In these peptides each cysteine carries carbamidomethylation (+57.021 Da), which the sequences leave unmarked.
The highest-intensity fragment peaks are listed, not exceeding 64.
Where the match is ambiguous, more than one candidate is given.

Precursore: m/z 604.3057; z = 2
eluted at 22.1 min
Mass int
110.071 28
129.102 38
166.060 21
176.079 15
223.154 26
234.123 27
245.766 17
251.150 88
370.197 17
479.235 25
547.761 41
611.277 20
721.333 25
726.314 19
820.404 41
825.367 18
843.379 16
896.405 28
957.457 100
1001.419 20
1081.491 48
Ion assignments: 721.333 [y7], 820.404 [y8 +V], 957.457 [y9 +H], 479.235 [y9^2], 547.761 [y10^2 +H], 251.150 [b2 +LH], 129.102 [y1-18], 370.197 [b3-18], 223.154 [a2], 110.071 [imm(H)]
Best match: LHHVDESVGSK
Chance of being right: 0.90
Error: -2.0 ppm
Cleavages seen: 4 of 10
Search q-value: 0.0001
Source protein: Mineralization regulator ANKH (ANKH, Q9HCJ1)
Position in protein: 117-127
Observed mass: 1206.597 Da

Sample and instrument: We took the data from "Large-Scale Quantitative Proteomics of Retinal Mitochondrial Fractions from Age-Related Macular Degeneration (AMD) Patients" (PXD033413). Species: Homo sapiens. Recorded for this sample: material: retinal pigment epithelium, organelle-enriched fraction; clinical group: early AMD (Minnesota Grading System stage 2). The peptides come from proteins digested with trypsin. Source instrument: Orbitrap Fusion Lumos.